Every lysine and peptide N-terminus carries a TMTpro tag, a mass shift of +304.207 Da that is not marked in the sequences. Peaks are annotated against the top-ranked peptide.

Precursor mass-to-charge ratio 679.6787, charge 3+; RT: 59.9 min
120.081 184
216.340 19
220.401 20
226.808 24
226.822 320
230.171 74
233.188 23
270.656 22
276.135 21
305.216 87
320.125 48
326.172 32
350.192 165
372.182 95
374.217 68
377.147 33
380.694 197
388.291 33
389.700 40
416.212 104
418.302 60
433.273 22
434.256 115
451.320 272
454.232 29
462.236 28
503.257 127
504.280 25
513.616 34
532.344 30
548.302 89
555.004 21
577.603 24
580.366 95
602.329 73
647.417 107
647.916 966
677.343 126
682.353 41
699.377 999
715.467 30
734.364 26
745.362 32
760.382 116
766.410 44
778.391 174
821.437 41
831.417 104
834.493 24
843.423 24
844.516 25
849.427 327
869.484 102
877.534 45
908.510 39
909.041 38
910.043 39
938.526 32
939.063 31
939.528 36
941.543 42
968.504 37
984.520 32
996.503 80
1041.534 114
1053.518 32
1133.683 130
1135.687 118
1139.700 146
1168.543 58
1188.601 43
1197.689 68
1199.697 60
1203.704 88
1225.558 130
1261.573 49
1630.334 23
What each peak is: 120.08 is imm. F | 276.14 is int(AFG) | 305.22 is tag ion | 320.13 is int(FGD) | 326.17 is int(PVE) | 350.19 is y6^2+ | 374.22 is y3 | 377.15 is int(FGDG) | 434.26 is b1 | 454.23 is y13^3+ | 503.26 is y4 | 548.30 is b2 | 602.33 is y5 | 677.34 is b3 | 682.35 is y6-NH3 | 699.38 is y6 | 745.36 is y14^2+ | 760.38 is b4-H2O | 778.39 is b4 | 821.44 is a5 | 831.42 is b5-H2O | 849.43 is b5 | 869.48 is y8 | 968.50 is a6 | 984.52 is y9 | 996.50 is b6 | 1041.53 is y10 | 1053.52 is b7 | 1168.54 is b8 | 1188.60 is y11 | 1225.56 is b9
Best match: ENETAFGDGIPVEQAR
Reliability: 0.99
Mods: only the fixed ones
Molecular formula: C81[13C]7H138N22[15N]2O31
Monoisotopic mass: 2036.0135 Da
Precursor mass error: +0.4 ppm
Share of listed intensity explained: 49%
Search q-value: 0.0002
Precursor neutral mass: 2036.014 Da

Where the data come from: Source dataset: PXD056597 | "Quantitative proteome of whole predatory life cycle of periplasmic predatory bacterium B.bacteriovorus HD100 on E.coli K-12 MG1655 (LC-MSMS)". Sampled organism(s): Bdellovibrio bacteriovorus HD100. Sample details: strain: HD100 and K-12 MG1655; material: cell pellet; genotype: wild type; medium: Ca/HEPES buffer. Digestion: trypsin. Instrument of acquisition: Orbitrap Fusion Lumos.